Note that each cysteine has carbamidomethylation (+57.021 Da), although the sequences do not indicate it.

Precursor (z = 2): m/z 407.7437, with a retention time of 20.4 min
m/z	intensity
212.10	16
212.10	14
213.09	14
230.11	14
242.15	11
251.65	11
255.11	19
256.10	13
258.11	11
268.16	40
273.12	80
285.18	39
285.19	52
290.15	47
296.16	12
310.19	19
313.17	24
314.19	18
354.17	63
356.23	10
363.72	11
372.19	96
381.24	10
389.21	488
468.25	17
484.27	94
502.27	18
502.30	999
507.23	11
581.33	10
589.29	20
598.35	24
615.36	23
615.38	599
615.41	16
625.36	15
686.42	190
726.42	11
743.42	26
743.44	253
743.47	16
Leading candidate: AGALIVDR
Match confidence: 99%
Modified residues: none
Elemental formula: C35H63N11O11
Calculated mass: 813.4709 Da
Bonds covered: 6 of 7
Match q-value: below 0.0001
Species: Brucella abortus
Residues the ladder does not order: D7-R8
Peak annotations:
| m/z | ion |
|---|---|
| 251.65 | y_4 2+ |
| 273.12 | y_2-NH3 |
| 290.15 | y_2 |
| 372.19 | y_3-NH3 |
| 389.21 | y_3 |
| 502.30 | y_4 |
| 598.35 | y_5-NH3 |
| 615.38 | y_5 |
| 686.42 | y_6 |
| 726.42 | y_7-NH3 |
| 743.44 | y_7 |

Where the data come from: Organism of origin: Brucella abortus. Sample conditions: material: cell lysate; extract: Strep-tag affinity pull-down of MpcA (MagStrep XT beads). Digestion was done with trypsin. The peptides were measured on timsTOF Pro.